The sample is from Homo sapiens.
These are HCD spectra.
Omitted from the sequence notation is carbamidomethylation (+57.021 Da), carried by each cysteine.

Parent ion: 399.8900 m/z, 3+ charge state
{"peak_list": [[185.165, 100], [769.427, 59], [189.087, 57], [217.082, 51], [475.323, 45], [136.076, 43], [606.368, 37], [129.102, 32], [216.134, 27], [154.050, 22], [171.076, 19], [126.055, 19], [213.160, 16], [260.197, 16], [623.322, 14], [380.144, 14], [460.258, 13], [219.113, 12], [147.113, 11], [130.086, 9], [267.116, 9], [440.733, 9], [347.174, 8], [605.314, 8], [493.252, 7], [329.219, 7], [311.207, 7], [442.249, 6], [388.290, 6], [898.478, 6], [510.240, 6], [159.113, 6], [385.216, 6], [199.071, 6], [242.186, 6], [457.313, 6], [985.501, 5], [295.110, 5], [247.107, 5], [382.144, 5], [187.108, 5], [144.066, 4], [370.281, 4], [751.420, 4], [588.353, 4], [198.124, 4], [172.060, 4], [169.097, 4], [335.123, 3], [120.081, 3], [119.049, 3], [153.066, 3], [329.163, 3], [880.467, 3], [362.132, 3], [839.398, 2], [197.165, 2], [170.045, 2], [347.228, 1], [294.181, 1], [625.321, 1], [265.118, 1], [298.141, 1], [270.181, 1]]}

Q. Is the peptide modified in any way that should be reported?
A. Nope.

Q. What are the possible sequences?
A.
1. LVSEYMSKKI | 99%

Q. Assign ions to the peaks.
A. imm Y (136.076), int(VS-CO) (159.113), int(VS-H2O) (169.097), a2 (185.165), int(VS) (187.108), int(SE-CO) (189.087), int(SK-H2O) (198.124), int(SE-H2O) (199.071), b2 (213.160), int(SK) (216.134), int(SE) (217.082), y2-H2O (242.186), y2 (260.197), int(YM-CO) (267.116), int(YM) (295.110), int(MSK-H2O) (329.163), int(MSK) (347.174), int(SEY-H2O) (362.132), y3-H2O (370.281), int(SEY) (380.144), int(YMS) (382.144), y6++ (385.216), y3 (388.290), y7-H2O++ (440.733), y4-H2O (457.313), y4 (475.323), y8++ (493.252), int(YMSK) (510.240), y5-H2O (588.353), y5 (606.368), y6-H2O (751.420), y6 (769.427), y7-H2O (880.467), y7 (898.478), y8 (985.501)